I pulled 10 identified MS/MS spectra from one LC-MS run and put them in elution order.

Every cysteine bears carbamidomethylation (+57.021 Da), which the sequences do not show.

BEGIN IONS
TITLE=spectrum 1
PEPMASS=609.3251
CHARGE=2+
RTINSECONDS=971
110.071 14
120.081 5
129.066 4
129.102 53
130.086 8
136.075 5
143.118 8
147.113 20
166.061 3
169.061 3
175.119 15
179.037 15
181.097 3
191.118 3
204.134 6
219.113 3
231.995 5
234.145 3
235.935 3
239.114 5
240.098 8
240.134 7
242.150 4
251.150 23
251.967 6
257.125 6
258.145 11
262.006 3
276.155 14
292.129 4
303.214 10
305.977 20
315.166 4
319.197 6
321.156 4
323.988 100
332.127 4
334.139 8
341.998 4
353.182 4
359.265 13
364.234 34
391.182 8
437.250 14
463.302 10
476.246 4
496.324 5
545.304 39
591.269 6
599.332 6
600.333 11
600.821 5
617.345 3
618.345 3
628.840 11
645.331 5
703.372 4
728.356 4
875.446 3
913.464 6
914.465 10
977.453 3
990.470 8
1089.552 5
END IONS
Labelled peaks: 129.102 y1-H2O, 130.086 y1-NH3, 147.113 y1, 204.134 y2, 315.166 b3, 476.246 y6, 703.372 y8, 1089.552 y12
Possible identities:
1) KGETVVQGGTGGK (0.90)
Chemical formula: C50H88N16O19 | Monoisotopic mass: 1216.6412 Da | Explained intensity: 16% | Cleavages seen: 6 of 12

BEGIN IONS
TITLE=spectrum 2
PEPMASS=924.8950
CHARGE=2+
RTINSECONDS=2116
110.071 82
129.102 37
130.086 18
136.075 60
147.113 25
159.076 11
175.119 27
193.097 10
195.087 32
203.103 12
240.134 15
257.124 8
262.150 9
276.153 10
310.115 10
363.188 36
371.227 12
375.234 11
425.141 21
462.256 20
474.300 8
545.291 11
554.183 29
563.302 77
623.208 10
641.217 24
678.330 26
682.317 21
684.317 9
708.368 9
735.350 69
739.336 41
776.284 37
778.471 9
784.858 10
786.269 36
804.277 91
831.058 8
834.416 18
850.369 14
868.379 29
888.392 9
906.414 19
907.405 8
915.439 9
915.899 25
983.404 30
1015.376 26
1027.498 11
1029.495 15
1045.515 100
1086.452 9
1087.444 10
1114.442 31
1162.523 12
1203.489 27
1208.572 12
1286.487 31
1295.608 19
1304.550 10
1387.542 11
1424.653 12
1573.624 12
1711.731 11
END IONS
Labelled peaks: 110.071 imm(H), 129.102 y1-H2O, 130.086 y1-NH3, 136.075 imm(Y), 147.113 y1, 195.087 b2, 276.153 y2, 310.115 b3, 363.188 y3, 425.141 b4, 462.256 y4, 545.291 y5-H2O, 554.183 b5, 563.302 y5, 623.208 b6-H2O, 641.217 b6, 678.330 y6, 735.350 y7, 776.284 a7, 786.269 b7-H2O, 804.277 b7, 834.416 y8, 915.899 parent-H2O 2+, 1015.376 b9, 1027.498 y10-H2O, 1045.515 y10, 1086.452 a10, 1114.442 b10, 1208.572 y11, 1286.487 b12, 1295.608 y12, 1387.542 b13, 1424.653 y13, 1573.624 b15, 1711.731 y16
Possible identities:
1) HGDDESYPNVGDTVSEK (0.99)
Chemical formula: C76H113N21O33 | Monoisotopic mass: 1847.7810 Da | Explained intensity: 72% | Cleavages seen: 15 of 16

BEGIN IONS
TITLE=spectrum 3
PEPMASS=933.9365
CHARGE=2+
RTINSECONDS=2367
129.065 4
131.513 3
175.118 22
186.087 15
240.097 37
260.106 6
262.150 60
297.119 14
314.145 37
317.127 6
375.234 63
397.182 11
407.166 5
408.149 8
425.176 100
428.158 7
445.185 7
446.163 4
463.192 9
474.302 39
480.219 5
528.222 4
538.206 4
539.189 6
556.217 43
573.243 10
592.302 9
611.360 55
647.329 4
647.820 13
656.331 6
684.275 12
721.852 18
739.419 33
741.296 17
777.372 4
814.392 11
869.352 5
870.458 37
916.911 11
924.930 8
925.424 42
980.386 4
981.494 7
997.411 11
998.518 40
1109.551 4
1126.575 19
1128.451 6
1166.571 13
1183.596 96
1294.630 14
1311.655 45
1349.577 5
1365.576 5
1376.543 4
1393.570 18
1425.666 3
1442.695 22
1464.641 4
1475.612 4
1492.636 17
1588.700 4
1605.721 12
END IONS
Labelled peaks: 175.118 y1, 186.087 internal QG, 240.097 b2, 260.106 internal QM, 262.150 y2, 297.119 b3, 314.145 internal QGQ, 317.127 internal GQM, 375.234 y3, 397.182 a4, 407.166 b4-H2O, 408.149 b4-NH3, 425.176 b4, 445.185 internal QGQM, 474.302 y4, 528.222 a5, 538.206 b5-H2O, 539.189 b5-NH3, 556.217 b5, 592.302 y10 2+, 611.360 y5, 647.329 y11-H2O 2+, 647.820 y11-NH3 2+, 656.331 y11 2+, 684.275 b6, 721.852 y12 2+, 739.419 y6, 741.296 b7, 777.372 y13-NH3 2+, 814.392 y14 2+, 869.352 b8, 870.458 y7, 924.930 parent-H2O 2+, 925.424 parent-NH3 2+, 980.386 b9-NH3, 981.494 y8-NH3, 997.411 b9, 998.518 y8, 1109.551 y9-NH3, 1126.575 y9, 1128.451 b10, 1166.571 y10-NH3, 1183.596 y10, 1294.630 y11-NH3, 1311.655 y11, 1365.576 a12, 1376.543 b12-NH3, 1393.570 b12, 1425.666 y12-NH3, 1442.695 y12, 1464.641 a13, 1475.612 b13-NH3, 1492.636 b13, 1588.700 b14-NH3, 1605.721 b14
Possible identities:
1) (-17.03)-QQGQMQGQQMQHVISR (0.99)
Chemical formula: C75H123N27O25S2 | Monoisotopic mass: 1865.8625 Da | Explained intensity: 95% | Cleavages seen: 14 of 15

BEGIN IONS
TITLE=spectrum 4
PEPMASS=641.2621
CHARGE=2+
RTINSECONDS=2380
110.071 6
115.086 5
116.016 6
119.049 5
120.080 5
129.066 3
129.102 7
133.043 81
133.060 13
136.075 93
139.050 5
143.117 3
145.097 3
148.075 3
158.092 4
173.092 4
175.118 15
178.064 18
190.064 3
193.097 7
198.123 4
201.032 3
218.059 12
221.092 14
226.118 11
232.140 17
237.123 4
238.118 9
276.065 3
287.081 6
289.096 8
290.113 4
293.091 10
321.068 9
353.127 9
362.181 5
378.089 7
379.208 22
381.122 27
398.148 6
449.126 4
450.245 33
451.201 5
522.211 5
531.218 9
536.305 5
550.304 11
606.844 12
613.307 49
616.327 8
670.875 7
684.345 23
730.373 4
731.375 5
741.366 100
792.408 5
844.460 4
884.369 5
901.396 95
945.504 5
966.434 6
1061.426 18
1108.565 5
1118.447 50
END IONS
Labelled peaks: 120.080 imm(F), 129.066 internal GA, 133.043 imm(C(cam)), 136.075 imm(Y), 158.092 y1-NH3, 175.118 y1, 190.064 internal GC-CO, 193.097 a2, 218.059 internal GC, 221.092 b2, 232.140 y2, 289.096 internal CGA, 321.068 internal CC, 353.127 a3, 362.181 y3-NH3, 378.089 internal GCC, 379.208 y3, 381.122 b3, 449.126 internal CCGA, 450.245 y4, 451.201 y8 2+, 531.218 y9 2+, 613.307 y5, 684.345 y6, 741.366 y7, 884.369 y8-NH3, 901.396 y8, 1061.426 y9, 1118.447 y10
Possible identities:
1) YGCCGAYAFGR (0.99)
Chemical formula: C55H76N16O16S2 | Monoisotopic mass: 1280.5067 Da | Explained intensity: 77% | Cleavages seen: 10 of 10

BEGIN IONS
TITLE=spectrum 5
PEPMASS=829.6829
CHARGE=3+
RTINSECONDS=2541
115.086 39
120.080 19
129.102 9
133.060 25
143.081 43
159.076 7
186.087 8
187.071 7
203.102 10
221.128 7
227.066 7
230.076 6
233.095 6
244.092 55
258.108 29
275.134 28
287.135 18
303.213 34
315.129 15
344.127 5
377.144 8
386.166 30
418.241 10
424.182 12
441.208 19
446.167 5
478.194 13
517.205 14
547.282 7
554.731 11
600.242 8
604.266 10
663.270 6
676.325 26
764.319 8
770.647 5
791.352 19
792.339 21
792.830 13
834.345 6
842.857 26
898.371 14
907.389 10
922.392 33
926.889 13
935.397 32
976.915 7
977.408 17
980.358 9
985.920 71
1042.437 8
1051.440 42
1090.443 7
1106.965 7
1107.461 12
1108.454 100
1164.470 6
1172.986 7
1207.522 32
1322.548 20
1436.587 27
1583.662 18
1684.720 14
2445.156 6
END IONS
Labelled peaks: 115.086 a2, 120.080 imm(F), 129.102 y1-H2O, 143.081 b2, 159.076 internal TG, 186.087 internal GQ, 187.071 internal AD, 230.076 internal ND, 233.095 internal MT, 244.092 internal DQ, 258.108 b3, 287.135 internal TGQ, 303.213 y2, 315.129 internal ADQ, 377.144 internal FND, 386.166 b4, 418.241 y3, 446.167 internal ADQM, 478.194 internal TFND, 517.205 b5, 547.282 y4, 554.731 y9 2+, 600.242 b6-H2O, 604.266 y10 2+, 676.325 y5, 791.352 y6, 792.339 y13 2+, 834.345 y14-NH3 2+, 842.857 y14 2+, 898.371 y15-NH3 2+, 922.392 y7, 926.889 y16-NH3 2+, 935.397 y16 2+, 976.915 y17-H2O 2+, 977.408 y17-NH3 2+, 985.920 y17 2+, 1042.437 y18-H2O 2+, 1051.440 b10, 1090.443 y9-H2O, 1106.965 y19-NH3 2+, 1107.461 y19-NH3 2+ 13C, 1108.454 y9, 1164.470 y20-NH3 2+, 1172.986 y20 2+, 1207.522 y10, 1322.548 y11, 1583.662 y13, 1684.720 y14
Possible identities:
1) AADQMTGQTFNDVGEMDEEDRK (0.99)
Chemical formula: C99H155N29O42S2 | Monoisotopic mass: 2486.0326 Da | Explained intensity: 83% | Cleavages seen: 17 of 21

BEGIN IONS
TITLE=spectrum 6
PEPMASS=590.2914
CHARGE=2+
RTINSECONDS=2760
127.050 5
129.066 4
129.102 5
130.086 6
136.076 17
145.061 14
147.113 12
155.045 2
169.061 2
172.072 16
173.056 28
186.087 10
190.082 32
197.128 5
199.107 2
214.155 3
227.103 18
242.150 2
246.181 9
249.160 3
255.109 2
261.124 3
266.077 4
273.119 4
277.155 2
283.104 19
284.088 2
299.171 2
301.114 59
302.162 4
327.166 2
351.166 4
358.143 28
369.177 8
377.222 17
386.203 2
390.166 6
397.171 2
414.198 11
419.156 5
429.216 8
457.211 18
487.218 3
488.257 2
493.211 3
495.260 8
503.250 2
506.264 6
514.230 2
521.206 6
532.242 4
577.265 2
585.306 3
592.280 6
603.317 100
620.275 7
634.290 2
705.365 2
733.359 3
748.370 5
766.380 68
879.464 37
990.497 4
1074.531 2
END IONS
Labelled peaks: 129.102 y1-H2O, 130.086 y1-NH3, 136.076 imm(Y), 145.061 a2, 147.113 y1, 155.045 b2-H2O, 173.056 b2, 186.087 internal GQ, 199.107 internal PE-CO, 214.155 internal QL-CO, 227.103 internal PE, 242.150 internal QL, 246.181 y2, 249.160 internal LY-CO, 261.124 internal YP, 273.119 a3, 277.155 internal LY, 283.104 b3-H2O, 284.088 b3-NH3, 299.171 internal GQL, 301.114 b3, 302.162 y5 2+, 358.143 internal PEM, 377.222 y3, 386.203 a4, 390.166 internal YPE, 397.171 b4-NH3, 414.198 b4, 457.211 internal PEMV, 488.257 y4-H2O, 495.260 y8-H2O 2+, 503.250 internal LYPE, 506.264 y4, 521.206 internal YPEM, 577.265 b5, 585.306 y5-H2O, 603.317 y5, 748.370 y6-H2O, 766.380 y6, 879.464 y7, 990.497 y8-NH3
Possible identities:
1) DGQLYPEMVK (0.99)
Chemical formula: C52H82N12O17S | Monoisotopic mass: 1178.5642 Da | Explained intensity: 81% | Cleavages seen: 8 of 9

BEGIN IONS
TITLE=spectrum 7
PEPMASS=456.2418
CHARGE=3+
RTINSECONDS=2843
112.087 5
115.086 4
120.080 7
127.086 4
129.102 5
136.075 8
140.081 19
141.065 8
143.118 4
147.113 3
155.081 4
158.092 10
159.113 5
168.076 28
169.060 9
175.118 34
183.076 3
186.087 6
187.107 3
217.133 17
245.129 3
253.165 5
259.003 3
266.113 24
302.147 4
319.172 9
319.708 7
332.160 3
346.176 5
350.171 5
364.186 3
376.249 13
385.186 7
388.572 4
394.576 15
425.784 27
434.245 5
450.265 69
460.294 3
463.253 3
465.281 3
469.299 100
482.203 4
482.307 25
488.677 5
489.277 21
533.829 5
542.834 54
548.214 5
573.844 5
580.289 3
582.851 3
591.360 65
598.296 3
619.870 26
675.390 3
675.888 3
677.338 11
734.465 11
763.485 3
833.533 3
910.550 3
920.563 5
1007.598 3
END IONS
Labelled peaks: 112.087 imm(R-NH3), 136.075 imm(Y), 158.092 y1-NH3, 175.118 y1, 302.147 y3-NH3, 319.172 y3, 346.176 b3-H2O, 364.186 b3, 463.253 b4, 489.277 y5, 677.338 y7
Possible identities:
1) ISYVVQGMGISGR (0.90)
Chemical formula: C59H99N17O18S | Monoisotopic mass: 1365.7075 Da | Explained intensity: 14% | Cleavages seen: 6 of 12

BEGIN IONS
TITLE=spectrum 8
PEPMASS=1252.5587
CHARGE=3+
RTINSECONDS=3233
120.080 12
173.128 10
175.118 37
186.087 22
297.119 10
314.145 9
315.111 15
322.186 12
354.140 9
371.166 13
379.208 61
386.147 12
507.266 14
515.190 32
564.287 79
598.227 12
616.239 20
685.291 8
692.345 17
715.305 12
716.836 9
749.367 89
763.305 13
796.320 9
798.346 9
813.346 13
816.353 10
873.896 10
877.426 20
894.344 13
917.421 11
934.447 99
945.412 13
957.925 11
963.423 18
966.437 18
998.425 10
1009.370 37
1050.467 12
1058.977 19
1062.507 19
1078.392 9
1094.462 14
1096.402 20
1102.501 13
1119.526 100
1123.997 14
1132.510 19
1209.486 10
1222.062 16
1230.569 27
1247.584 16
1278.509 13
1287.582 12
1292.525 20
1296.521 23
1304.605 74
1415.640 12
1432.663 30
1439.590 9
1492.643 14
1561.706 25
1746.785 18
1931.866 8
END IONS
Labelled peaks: 120.080 imm(F), 173.128 a2, 175.118 y1, 186.087 internal GQ, 314.145 internal QGQ, 315.111 internal PGC, 322.186 y2, 371.166 internal GQGQ, 379.208 y3, 386.147 internal PGCA, 507.266 y4, 515.190 internal PGCAE, 564.287 y5, 616.239 internal PGCAET, 692.345 y6, 715.305 b7, 716.836 y14 2+, 749.367 y7, 798.346 b8-H2O, 816.353 b8, 873.896 y17 2+, 877.426 y8, 917.421 y9-NH3, 934.447 y9, 945.412 b9-H2O, 957.925 y19-NH3 2+, 963.423 b9, 966.437 y19 2+, 1050.467 y21-NH3 2+, 1058.977 y21 2+, 1062.507 y10, 1094.462 b10, 1102.501 y11-NH3, 1119.526 y11, 1123.997 y22-NH3 2+, 1132.510 y22 2+, 1209.486 b11, 1222.062 y24-NH3 2+, 1230.569 y24 2+, 1247.584 y12, 1278.509 b12-H2O, 1287.582 y13-NH3, 1296.521 b12, 1304.605 y13, 1415.640 y14-NH3, 1432.663 y14, 1492.643 b14, 1561.706 y15, 1746.785 y17, 1931.866 y19
Possible identities:
1) VTPGCAETFMDSPVFGQGQGQEQGQGQGQGQGQGFR (0.99)
Chemical formula: C156H235N49O56S2 | Monoisotopic mass: 3754.6489 Da | Explained intensity: 86% | Cleavages seen: 25 of 35

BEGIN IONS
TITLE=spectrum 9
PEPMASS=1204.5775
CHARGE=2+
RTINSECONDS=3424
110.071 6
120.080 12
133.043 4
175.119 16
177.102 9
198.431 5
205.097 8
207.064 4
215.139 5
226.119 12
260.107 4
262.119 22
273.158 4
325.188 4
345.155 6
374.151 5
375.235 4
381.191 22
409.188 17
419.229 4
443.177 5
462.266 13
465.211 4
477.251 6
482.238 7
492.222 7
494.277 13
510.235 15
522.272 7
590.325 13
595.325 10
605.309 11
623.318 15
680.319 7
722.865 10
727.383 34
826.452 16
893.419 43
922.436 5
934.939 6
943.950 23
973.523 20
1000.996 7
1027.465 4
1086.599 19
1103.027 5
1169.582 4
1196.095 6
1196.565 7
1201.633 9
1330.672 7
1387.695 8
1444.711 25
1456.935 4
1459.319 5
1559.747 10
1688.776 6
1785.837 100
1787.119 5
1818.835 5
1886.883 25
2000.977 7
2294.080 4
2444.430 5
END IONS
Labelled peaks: 110.071 imm(H), 120.080 imm(F), 175.119 y1, 177.102 a2, 205.097 b2, 215.139 internal IT, 262.119 b3, 375.235 y3, 381.191 a4, 409.188 b4, 419.229 internal GFIT, 443.177 internal TPED, 462.266 y4, 494.277 a5, 522.272 b5, 590.325 y5, 595.325 a6, 605.309 b6-H2O, 623.318 b6, 722.865 y13 2+, 727.383 y6, 826.452 y7, 893.419 y16 2+, 934.939 y17-H2O 2+, 943.950 y17 2+, 973.523 y8, 1086.599 y9, 1201.633 y10, 1330.672 y11, 1387.695 y12, 1444.711 y13, 1559.747 y14, 1688.776 y15, 1785.837 y16, 1818.835 b17, 1886.883 y17
Possible identities:
1) GFGFITPEDGGEDLFVHQSSIR (0.99)
Chemical formula: C108H158N28O35 | Monoisotopic mass: 2407.1444 Da | Explained intensity: 78% | Cleavages seen: 19 of 21

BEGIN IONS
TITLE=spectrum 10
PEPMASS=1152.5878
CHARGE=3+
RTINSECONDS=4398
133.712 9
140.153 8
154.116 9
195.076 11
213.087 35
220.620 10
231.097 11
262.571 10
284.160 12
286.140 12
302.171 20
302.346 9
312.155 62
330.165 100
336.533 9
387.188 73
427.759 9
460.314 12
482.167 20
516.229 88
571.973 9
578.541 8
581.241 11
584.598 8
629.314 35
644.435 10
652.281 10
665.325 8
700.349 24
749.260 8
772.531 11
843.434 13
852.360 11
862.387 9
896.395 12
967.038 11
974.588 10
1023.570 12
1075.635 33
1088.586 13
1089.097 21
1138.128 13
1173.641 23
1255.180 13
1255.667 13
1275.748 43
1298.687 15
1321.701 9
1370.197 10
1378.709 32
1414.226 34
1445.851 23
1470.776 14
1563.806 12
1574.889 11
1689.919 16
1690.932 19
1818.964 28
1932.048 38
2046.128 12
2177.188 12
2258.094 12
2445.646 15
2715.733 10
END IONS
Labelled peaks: 213.087 b2-H2O, 231.097 b2, 286.140 internal VGE, 302.171 a3, 312.155 b3-H2O, 330.165 b3, 387.188 b4, 460.314 y4, 482.167 internal ACSY, 516.229 b5, 629.314 b6, 644.435 y6, 700.349 b7, 772.531 y7, 974.588 y9, 1075.635 y10, 1088.586 y20 2+, 1089.097 y20 2+ 13C, 1138.128 y21 2+, 1173.641 y22 2+, 1255.180 y23 2+, 1275.748 y12, 1298.687 y24 2+, 1370.197 y25-NH3 2+, 1378.709 y25 2+, 1414.226 y26 2+, 1445.851 y14, 1470.776 y27 2+, 1563.806 y29 2+, 1574.889 y15, 1689.919 y16, 1690.932 y16 13C, 1818.964 y17, 1932.048 y18
Possible identities:
1) (+42.01)-STVGELACSYAVMILEDEGISITSDKIATLVK (0.99)
Chemical formula: C150H251N35O53S2 | Monoisotopic mass: 3454.7463 Da | Explained intensity: 75% | Cleavages seen: 22 of 31

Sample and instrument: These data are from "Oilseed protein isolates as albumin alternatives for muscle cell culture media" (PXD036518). The study tests bulk oilseed protein isolates from rapeseed, cottonseed and soybean as cheap replacements for recombinant albumin in serum-free media for bovine muscle stem cells. The isolates were characterized by shotgun proteomics to relate their protein composition to their function in culture. Recorded for this sample: organism: Brassica napus; material: rapeseed protein isolate; extract: alkaline extraction, acid precipitation, soluble at pH 7.2, ultrafiltration 3 kDa. Enzyme: trypsin. For these measurements the instrument was Orbitrap Exploris 480 and fragmentation was done by HCD.